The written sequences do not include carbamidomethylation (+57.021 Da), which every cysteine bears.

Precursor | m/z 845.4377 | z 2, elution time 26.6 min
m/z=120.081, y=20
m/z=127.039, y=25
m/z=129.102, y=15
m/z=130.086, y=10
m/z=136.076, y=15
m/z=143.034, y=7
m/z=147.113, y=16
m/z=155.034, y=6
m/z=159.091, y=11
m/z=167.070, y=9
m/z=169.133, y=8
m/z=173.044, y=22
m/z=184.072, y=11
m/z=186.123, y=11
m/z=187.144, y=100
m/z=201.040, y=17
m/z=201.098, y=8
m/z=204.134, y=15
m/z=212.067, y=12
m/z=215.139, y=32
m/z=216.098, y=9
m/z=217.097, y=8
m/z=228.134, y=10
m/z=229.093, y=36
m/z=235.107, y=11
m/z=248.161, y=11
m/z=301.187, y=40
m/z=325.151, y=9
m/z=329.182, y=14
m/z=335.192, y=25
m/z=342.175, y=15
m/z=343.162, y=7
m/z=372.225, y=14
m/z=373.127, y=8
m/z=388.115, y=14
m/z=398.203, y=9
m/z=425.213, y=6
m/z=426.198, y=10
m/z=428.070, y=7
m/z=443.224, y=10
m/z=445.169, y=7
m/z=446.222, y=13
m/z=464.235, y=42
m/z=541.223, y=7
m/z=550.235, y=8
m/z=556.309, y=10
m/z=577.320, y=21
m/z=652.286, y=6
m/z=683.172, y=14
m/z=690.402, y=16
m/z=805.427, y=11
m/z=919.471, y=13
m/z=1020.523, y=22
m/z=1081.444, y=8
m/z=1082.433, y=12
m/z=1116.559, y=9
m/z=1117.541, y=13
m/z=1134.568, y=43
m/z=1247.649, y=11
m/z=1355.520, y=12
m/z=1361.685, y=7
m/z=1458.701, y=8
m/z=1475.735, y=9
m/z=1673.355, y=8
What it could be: {"TINNLNTNDLIESTK": "high, 99%"}
Precursor mass error: +1.6 ppm; Cleavages seen: 13 of 14; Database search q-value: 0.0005; Measured neutral mass: 1688.861 Da; Specificity: one end was not made by the enzyme; Residues the ladder does not order: T1-I2
Marked peaks: {"129.102": "y1-H2O", "130.086": "y1-NH3", "147.113": "y1", "187.144": "a2", "201.098": "NN-CO internal", "215.139": "b2", "216.098": "NT internal", "228.134": "IN internal", "229.093": "NN internal", "248.161": "y2", "301.187": "a3", "329.182": "b3", "335.192": "y3", "342.175": "INN internal", "343.162": "NDL internal", "425.213": "b4-H2O", "426.198": "b4-NH3", "443.224": "b4", "445.169": "NTND internal", "446.222": "y4-H2O", "464.235": "y4", "556.309": "b5", "577.320": "y5", "690.402": "y6", "805.427": "y7", "919.471": "y8", "1020.523": "y9", "1116.559": "y10-H2O", "1117.541": "y10-NH3", "1134.568": "y10", "1247.649": "y11", "1361.685": "y12", "1458.701": "y13-NH3", "1475.735": "y13"}

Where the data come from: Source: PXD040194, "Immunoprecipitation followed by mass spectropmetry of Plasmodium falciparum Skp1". Sampled organism(s): Plasmodium falciparum 3D7. Peptides were generated by digestion with trypsin. Spectra from Q Exactive HF, fragmentation method HCD.